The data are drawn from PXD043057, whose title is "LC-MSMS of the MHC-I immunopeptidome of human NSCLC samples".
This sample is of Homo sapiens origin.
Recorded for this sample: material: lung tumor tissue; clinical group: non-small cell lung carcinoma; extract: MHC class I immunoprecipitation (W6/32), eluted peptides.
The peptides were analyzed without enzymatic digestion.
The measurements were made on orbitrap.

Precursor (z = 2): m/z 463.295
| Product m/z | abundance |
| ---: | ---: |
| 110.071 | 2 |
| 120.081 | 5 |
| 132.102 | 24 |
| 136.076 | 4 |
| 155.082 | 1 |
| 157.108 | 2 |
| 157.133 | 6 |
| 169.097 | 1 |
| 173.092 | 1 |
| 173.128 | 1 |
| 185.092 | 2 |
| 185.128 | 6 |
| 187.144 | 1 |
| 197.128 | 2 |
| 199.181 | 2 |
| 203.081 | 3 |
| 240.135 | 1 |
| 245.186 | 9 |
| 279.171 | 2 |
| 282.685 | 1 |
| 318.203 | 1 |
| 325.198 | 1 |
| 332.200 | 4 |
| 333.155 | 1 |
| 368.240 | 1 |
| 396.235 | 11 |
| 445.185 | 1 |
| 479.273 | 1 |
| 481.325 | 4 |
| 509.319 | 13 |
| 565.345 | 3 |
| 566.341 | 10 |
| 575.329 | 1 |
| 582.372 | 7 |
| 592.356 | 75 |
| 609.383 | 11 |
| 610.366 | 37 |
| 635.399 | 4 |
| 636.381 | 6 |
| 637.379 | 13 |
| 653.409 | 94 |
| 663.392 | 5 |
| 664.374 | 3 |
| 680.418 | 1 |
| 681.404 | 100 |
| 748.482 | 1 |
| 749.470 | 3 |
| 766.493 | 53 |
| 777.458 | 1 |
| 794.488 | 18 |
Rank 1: RPAALTALL [99%]
Mods: none
Elemental formula: C42H76N12O11
Theoretical neutral mass: 924.5757 Da
Backbone bonds with an ion: 6 of 8
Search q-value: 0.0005
Protein match: Thioredoxin domain-containing protein 5 (TXNDC5, Q8NBS9)
Position in protein: 14-22
Precursor neutral mass: 924.575 Da
Order not fixed by the main ion series: R1-A3
Matched peaks: y_1 132.102; int TA-H2O 155.082; int AL-CO 157.133; int PA 169.097; int TA 173.092; int AL 185.128; int PAA 240.135; y_2 245.186; b_3 325.198; b_7-H2O 2+ 332.200; a_4 368.240; b_4 396.235; a_5 481.325; b_5 509.319; a_6 582.372; b_6-H2O 592.356; b_6 610.366; a_7 653.409; b_7-H2O 663.392; b_7-NH3 664.374; b_7 681.404; a_8 766.493; b_8-NH3 777.458; b_8 794.488